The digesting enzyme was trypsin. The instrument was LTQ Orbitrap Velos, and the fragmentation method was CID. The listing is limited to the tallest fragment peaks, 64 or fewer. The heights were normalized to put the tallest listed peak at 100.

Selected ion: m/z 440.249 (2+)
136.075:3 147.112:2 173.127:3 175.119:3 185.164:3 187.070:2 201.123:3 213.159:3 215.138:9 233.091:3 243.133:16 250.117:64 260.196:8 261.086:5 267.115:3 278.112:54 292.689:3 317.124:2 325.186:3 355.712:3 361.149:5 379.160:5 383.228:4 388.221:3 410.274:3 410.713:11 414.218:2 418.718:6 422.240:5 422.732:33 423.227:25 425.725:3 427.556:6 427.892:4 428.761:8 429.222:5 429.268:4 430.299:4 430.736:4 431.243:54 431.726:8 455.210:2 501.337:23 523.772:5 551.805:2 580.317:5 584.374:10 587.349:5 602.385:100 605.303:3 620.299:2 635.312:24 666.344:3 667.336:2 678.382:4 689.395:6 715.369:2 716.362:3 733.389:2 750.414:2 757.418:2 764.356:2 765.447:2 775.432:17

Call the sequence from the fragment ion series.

Given a precursor m/z of 440.249 and a charge of 2+, the neutral mass equals 878.483 Da.

y ladder from the C-terminus, baseline water + proton = 19.018:
y1 147.112: +128.094 = K
y2 260.196: +113.084 = L/I
y4 430.299: +170.103 = perhaps A + V, or G + L/I (order unknown)
y5 501.337: +71.038 = A
y6 602.385: +101.048 = T
y7 765.447: +163.062 = Y
Mass difference, last y ion to MH+: 114.04 = N

b series | from N-terminus | start H+ (1.007):
b2 278.112: +277.105 = perhaps N + Y (order unknown)
b3 379.160: +101.048 = T
b? 620.299: +241.139 = perhaps L/I + Q (order unknown)
b? 733.389: +113.090 = L/I
Final b -> MH+ less water: 128.09 = K

So far the sequence reads NYTA[170.103]LK, with masses in place of the unread parts. Any L could be I.

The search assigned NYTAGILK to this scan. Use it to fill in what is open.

Gap 170.103 -> GI (170.106)
Peptide mass: 878.486 Da (calculated).

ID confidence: secure, 99%
Annotation:
  602.385 y6
  250.117 a2
  431.243 precursor-18(2+)
  278.112 b2
  501.337 y5
  584.374 y6-18
  260.196 y2
  361.149 b3-18
  261.086 b2-17
  379.160 b3
  383.228 y7(2+)
  430.299 y4
  716.362 b7-17
  136.075 imm Y
  292.689 y6-18(2+)
  733.389 b7
  147.112 y1
  715.369 b7-18
  620.299 b6
  765.447 y7